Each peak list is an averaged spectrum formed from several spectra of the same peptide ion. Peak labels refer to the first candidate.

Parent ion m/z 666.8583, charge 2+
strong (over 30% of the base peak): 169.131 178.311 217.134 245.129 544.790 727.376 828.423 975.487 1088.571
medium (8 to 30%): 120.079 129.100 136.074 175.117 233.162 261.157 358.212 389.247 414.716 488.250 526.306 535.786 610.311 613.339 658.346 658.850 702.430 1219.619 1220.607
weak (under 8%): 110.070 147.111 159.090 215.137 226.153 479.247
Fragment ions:
m/z 175.117: y1 +R
m/z 389.247: y3 +TI
m/z 526.306: y4 +H
m/z 613.339: y5 +S
m/z 727.376: y6 +N
m/z 828.423: y7 +T
m/z 414.716: y7^2+
m/z 975.487: y8 +F
m/z 488.250: y8^2+
m/z 1088.571: y9 +L
m/z 544.790: y9^2+
m/z 1219.619: y10 +M
m/z 610.311: y10^2+
m/z 245.129: b2 +IM
m/z 358.212: b3 +L
m/z 479.247: y8-18^2+
m/z 535.786: y9-18^2+
m/z 217.134: a2
m/z 658.346: precursor-17^2+
m/z 215.137: int. TI
m/z 233.162: int. LF-28
m/z 261.157: int. LF
m/z 110.070: immonium H
m/z 120.079: immonium F
m/z 658.850: precursor-17^2+ 13C
m/z 1220.607: y10 13C
Candidate: IMLFTNSHTIR
Estimated confidence: 0.99
Close rivals: -
Monoisotopic mass: 1331.7020 Da; Share of listed intensity explained: 85%; Bond coverage: 9 of 10; Species: Escherichia coli

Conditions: The material is from Escherichia coli. Fragmentation mode: HCD.